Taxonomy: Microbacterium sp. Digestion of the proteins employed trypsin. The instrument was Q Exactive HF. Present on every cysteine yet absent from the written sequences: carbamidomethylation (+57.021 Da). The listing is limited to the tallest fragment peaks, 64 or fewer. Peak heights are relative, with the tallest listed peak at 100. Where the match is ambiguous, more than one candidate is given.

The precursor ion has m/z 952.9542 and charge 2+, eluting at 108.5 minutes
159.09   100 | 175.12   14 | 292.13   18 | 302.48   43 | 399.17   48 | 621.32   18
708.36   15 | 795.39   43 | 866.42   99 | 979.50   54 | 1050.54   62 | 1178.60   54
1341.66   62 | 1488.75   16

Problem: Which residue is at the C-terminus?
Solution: R, arginine.

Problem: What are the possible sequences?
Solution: ETWFYQAIASSPAMFR
Match confidence: confident

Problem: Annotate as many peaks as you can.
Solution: 175.12: y1 +R, 621.32: y5, 708.36: y6 +S, 795.39: y7 +S, 866.42: y8 +A, 979.50: y9 +I, 1050.54: y10 +A, 1178.60: y11 +Q, 1341.66: y12 +Y, 1488.75: y13 +F, 399.17: b3-H2O, 292.13: int. YQ, 159.09: Imm-W

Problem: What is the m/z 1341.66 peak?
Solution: The ion y12 accounts for m/z 1341.66: the last 12 residues (YQAIASSPAMFR), charge 1+.